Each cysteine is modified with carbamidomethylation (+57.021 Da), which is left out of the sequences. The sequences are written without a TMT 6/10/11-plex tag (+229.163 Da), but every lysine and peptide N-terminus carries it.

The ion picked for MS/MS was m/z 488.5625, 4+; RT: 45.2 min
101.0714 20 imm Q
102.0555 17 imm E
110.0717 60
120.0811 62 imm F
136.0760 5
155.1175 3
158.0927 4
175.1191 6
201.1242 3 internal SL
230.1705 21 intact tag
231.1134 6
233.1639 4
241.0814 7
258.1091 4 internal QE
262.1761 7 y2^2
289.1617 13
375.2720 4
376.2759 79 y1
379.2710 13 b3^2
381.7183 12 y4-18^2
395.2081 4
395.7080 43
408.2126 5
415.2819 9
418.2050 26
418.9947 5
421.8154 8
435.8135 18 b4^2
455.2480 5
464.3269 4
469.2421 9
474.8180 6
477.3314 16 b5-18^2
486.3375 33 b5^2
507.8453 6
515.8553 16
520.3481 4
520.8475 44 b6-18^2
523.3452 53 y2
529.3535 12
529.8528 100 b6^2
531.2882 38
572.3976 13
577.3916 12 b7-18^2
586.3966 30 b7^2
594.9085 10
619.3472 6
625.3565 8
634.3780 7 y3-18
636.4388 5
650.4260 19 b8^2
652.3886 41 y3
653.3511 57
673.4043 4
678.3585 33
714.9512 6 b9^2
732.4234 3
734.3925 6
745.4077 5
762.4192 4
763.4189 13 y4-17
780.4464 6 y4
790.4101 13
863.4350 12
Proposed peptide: KLGITSLQEFK (0.99)
Modified residues: only the fixed ones
Formula: C82[13C]12H158N17[15N]3O23
Calculated mass: 1950.2122 Da
Bond coverage: 8 of 10
Protein: Tumor protein D52 (Tpd52, A0ABK0LBP7)
Residues the ladder does not order: K1-G3

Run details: The biological source of the sample is Rattus norvegicus. Recorded for this sample: material: adenohypophysis; multiplexed conditions: negative control and GnRH (gonadorelin) treated. Proteins were cut into peptides with trypsin. Acquired on Q Exactive HF with HCD.